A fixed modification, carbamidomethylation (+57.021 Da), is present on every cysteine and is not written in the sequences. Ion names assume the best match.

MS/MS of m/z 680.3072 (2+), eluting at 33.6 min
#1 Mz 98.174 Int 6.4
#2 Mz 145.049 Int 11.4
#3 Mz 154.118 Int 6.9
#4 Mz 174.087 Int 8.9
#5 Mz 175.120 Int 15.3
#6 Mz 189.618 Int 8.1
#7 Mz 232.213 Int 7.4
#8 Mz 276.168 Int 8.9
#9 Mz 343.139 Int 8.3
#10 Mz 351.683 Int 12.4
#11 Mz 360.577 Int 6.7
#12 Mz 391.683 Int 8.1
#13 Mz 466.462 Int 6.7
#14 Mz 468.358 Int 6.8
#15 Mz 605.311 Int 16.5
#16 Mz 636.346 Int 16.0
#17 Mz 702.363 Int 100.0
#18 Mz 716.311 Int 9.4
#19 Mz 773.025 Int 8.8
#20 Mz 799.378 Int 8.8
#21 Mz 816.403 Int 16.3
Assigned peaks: 175.12 -> y_1 +R, 276.17 -> y_2 +T, 605.31 -> y_5 +PTM, 702.36 -> y_6 +P, 351.68 -> y_6(2+), 816.40 -> y_7 +N, 799.38 -> y_7-17, 174.09 -> a_2, 343.14 -> internal NNN
Candidate sequences:
#1 NSNNNNPPTMTR - highly likely, 90%
Modifications: none
Elemental formula: C52H86N20O21S
Precursor mass error: +0.1 ppm
Species: Arabidopsis thaliana
Measured neutral mass: 1358.600 Da
Order taken from the database: N1-N5, P8-M10

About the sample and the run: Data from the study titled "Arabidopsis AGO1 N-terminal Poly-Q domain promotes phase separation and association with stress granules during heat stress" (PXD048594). Species sampled: Arabidopsis thaliana. GFP-AGO1 was immunoprecipitated from Arabidopsis seedlings after 1 h heat stress at 37°C and its interacting proteins were identified by mass spectrometry. Enrichment was measured against Col-0 and GFP-only control IPs. Sample conditions: material: seedlings, GFP immunoprecipitate. Digestion was done with trypsin. Note that the instrument was Q Exactive Plus.